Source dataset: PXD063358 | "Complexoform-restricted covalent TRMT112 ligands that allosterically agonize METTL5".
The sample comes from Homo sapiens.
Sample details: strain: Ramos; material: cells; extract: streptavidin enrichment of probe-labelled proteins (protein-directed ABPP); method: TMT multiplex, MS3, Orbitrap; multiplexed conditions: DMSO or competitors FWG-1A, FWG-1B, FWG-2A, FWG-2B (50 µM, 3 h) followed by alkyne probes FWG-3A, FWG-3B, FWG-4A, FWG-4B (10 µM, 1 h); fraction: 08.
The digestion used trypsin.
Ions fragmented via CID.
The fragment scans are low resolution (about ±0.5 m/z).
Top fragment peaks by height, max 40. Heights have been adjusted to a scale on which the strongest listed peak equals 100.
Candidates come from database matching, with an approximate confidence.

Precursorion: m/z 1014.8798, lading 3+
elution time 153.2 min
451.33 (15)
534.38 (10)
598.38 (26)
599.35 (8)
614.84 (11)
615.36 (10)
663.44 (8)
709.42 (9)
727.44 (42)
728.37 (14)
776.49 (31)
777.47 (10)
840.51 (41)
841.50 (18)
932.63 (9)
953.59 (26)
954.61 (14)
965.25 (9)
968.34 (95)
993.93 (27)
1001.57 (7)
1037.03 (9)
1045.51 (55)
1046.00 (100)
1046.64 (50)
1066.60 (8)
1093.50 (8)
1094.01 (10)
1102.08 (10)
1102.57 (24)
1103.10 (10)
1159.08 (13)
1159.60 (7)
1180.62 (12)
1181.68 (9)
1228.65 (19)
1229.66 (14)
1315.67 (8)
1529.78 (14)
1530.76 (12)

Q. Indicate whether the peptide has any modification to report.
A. Yes; a TMTpro tag on the N-terminus, oxidation on M21 and a TMTpro tag on K22.

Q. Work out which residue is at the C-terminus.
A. Lysine, i.e. K.

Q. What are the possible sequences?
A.
#1 [TMTpro]-VLSGDPQNLSDVDAFNLLLEM[Oxidation]K[TMTpro] (secure, 99%)

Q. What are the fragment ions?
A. 451.33: y1; 598.38: y2; 599.35: y2 13C; 614.84: b9++; 709.42: y3-H2O; 727.44: y3; 728.37: y3 13C; 776.49: b5; 777.47: b5 13C; 840.51: y4; 841.50: y4 13C; 953.59: y5; 954.61: y5 13C; 1001.57: b7; 1037.03: b17-H2O++ or b17-NH3++; 1046.00: b17++; 1066.60: y6; 1102.57: b18++; 1159.08: b19++; 1180.62: y7; 1181.68: y7 13C; 1228.65: b9; 1229.66: b9 13C; 1315.67: b10; 1529.78: b12; 1530.76: b12 13C